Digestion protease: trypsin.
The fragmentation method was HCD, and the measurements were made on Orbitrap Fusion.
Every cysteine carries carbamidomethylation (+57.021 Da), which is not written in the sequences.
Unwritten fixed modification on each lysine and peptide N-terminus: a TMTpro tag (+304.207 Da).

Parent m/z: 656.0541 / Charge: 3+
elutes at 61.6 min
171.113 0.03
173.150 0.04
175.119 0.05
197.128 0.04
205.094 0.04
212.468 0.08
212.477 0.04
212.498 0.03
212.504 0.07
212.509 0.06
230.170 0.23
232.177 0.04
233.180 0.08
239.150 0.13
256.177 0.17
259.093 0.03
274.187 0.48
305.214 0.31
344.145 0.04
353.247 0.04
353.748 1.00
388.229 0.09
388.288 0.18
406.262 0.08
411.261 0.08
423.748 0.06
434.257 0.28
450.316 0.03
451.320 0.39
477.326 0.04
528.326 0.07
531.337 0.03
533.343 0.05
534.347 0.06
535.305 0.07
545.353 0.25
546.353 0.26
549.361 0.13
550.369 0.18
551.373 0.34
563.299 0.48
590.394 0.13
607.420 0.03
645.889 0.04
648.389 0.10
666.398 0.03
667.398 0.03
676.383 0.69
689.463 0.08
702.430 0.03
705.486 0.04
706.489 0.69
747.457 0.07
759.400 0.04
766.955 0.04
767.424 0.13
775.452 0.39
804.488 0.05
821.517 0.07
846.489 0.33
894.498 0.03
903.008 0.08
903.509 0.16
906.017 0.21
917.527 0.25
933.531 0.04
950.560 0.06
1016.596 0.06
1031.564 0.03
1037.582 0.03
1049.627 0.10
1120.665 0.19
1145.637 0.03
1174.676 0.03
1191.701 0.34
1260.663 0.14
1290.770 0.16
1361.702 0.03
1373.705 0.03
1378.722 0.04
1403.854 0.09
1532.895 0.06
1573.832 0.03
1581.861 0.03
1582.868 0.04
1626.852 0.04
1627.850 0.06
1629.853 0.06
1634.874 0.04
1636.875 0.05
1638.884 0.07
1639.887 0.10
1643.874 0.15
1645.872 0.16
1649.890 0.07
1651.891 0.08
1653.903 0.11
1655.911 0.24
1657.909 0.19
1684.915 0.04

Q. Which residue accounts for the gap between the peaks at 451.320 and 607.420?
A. Gap: 156.100 | Match: arginine (R) | Residue mass: 156.101

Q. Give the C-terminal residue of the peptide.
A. Lysine, K.

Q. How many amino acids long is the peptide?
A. Length: 12 residues.

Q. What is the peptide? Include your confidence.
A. EELVAAVEDVRK - 99%

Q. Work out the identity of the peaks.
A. 171.113 -> int VA; 256.177 -> int VR; 305.214 -> tag ion; 344.145 -> int VED; 353.748 -> y3++; 406.262 -> a1; 411.261 -> y4++; 434.257 -> b1; 451.320 -> y1; 535.305 -> a2; 563.299 -> b2; 590.394 -> y2-NH3; 607.420 -> y2; 645.889 -> y9++; 648.389 -> a3; 676.383 -> b3; 689.463 -> y3-NH3; 702.430 -> y10++; 706.489 -> y3; 747.457 -> a4; 766.955 -> y11++; 775.452 -> b4; 804.488 -> y4-NH3; 821.517 -> y4; 846.489 -> b5; 917.527 -> b6; 933.531 -> y5-NH3; 950.560 -> y5; 1016.596 -> b7; 1049.627 -> y6; 1120.665 -> y7; 1145.637 -> b8; 1174.676 -> y8-NH3; 1191.701 -> y8; 1260.663 -> b9; 1290.770 -> y9; 1403.854 -> y10; 1532.895 -> y11